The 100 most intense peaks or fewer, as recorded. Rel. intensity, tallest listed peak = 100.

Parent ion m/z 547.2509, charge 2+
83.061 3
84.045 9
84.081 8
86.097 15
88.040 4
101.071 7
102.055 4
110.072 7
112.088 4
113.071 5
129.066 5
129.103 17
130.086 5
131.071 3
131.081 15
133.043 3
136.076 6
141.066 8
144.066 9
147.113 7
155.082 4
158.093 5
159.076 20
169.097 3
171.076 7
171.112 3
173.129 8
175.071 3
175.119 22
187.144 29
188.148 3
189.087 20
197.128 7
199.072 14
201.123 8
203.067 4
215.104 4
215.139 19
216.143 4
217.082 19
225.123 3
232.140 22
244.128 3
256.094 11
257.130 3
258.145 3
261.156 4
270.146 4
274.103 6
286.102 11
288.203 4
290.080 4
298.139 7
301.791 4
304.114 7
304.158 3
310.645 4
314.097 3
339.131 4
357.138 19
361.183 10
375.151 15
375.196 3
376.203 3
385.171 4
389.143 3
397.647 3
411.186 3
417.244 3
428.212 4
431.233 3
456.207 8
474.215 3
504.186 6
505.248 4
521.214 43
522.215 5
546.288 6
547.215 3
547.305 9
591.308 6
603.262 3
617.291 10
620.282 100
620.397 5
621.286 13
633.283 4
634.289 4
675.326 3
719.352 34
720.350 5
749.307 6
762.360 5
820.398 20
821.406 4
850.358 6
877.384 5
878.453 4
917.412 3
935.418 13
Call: ASDTVVC[+57.0215]EGR
Estimated confidence: high, 99%
Close rivals: none in contention
Molecular formula: C42H72N14O18S; Theoretical neutral mass: 1092.4870 Da; Mass error: +0.3 ppm; Explained intensity: 62%; Bond coverage: 8 of 9; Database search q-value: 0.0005
Annotation:
imm(E-H2O): 84.045
imm(D): 88.040
imm(E): 102.055
imm(R-NH3): 112.088
a2: 131.081
imm(C(cam)): 133.043
b2-H2O: 141.066
y1-NH3: 158.093
b2: 159.076
internal TV-CO: 173.129
internal SD-CO: 175.071
y1: 175.119
internal DT-CO: 189.087
internal DT-H2O: 199.072
internal TV: 201.123
internal SD: 203.067
internal DT: 217.082
y2: 232.140
b3-H2O: 256.094
b3: 274.103
internal SDT-H2O: 286.102
internal C[+57.0215]E: 290.080
internal SDT: 304.114
y5++: 310.645
b4-H2O: 357.138
y3: 361.183
b4: 375.151
b5-H2O: 456.207
b5: 474.215
y4-NH3: 504.186
y4: 521.214
y4 iso1: 522.215
y5-NH3: 603.262
y5: 620.282
y5 iso1: 621.286
y6: 719.352
y6 iso1: 720.350
y7: 820.398
y7 iso1: 821.406
y8-H2O: 917.412
y8: 935.418

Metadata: The study covers Bos taurus and Mus musculus. Sample details: material: retina serial section; section number: 3. Enzyme used for proteolysis: trypsin. Instrument = Q Exactive HF; fragmentation = HCD.